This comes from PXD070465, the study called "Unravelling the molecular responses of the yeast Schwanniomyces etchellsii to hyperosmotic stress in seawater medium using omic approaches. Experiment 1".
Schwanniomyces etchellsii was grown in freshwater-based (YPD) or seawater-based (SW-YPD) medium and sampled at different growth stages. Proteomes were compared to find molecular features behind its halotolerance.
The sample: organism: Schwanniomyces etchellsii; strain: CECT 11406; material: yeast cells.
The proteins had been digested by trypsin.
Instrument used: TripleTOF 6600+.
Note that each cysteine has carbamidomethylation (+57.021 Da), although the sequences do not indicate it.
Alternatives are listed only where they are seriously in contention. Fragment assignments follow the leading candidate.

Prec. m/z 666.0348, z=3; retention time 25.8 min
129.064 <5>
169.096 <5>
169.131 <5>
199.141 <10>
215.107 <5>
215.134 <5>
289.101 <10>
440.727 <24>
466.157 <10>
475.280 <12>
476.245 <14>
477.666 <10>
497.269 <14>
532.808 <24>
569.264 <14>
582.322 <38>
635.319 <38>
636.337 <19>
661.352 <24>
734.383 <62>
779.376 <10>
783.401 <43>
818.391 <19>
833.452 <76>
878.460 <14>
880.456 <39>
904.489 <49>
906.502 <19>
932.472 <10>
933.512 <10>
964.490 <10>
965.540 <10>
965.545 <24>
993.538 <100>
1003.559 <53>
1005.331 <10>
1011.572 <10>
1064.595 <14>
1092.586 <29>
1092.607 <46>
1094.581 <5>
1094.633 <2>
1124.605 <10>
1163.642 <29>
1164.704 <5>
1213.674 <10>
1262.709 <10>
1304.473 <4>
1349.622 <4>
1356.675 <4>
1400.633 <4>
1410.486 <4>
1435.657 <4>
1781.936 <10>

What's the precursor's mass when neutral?
The neutral mass is 1995.083 Da, from (m/z − 1.00728) × 3.

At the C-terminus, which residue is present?
K = lysine.

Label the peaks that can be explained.
y5 475.280; y6 635.319; y7 734.383; y8 833.452; y9 904.489; y10 1003.559; y12 1213.674; y17 1781.936; b7 783.401; b8 880.456; b8²⁺ 440.727; b9 993.538; b9²⁺ 497.269; b10 1092.607; b11 1163.642; b11²⁺ 582.322; b12 1262.709; a9 965.540; internal GA 129.064; internal VV 199.141

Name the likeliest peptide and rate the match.
LTAERPDPIVAVVCGAVTK
Posterior probability: 99%

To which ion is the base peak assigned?
mz=993.538; ion=b9; description=the first 9 residues (LTAERPDPI), charge 1+

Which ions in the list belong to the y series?
y5, y6, y7, y8, y9, y10, y12 and y17.